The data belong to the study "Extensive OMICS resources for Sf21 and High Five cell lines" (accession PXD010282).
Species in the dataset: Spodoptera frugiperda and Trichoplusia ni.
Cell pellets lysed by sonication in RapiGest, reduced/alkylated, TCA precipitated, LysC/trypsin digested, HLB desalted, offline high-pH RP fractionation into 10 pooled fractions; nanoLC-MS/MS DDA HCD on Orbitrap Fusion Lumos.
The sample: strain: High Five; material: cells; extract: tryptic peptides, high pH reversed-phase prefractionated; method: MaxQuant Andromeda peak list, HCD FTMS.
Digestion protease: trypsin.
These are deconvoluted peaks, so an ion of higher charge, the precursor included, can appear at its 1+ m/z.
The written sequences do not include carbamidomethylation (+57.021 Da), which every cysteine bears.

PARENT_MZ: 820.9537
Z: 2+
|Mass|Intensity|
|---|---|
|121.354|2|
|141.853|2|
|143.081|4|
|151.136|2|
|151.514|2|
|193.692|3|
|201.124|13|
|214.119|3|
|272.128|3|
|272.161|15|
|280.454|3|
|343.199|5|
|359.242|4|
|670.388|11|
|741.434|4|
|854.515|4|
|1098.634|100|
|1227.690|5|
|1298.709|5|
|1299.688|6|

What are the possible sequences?
SLAAAEPFLAPVDLAR
Est. probability: 99%
Runners-up: none

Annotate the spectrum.
int. AA 143.081
b2 201.124
int. AAA 214.119
b3 272.161
b4 343.199
y3 359.242
y6 670.388
y7 741.434
y8 854.515
y10 1098.634
y11 1227.690
y12 1298.709

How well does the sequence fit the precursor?
The theoretical value, m/z 820.9540, yields a relative error of -0.3 ppm.

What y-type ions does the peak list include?
y3, y6, y7, y8, y10, y11 and y12.

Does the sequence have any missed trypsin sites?
Zero.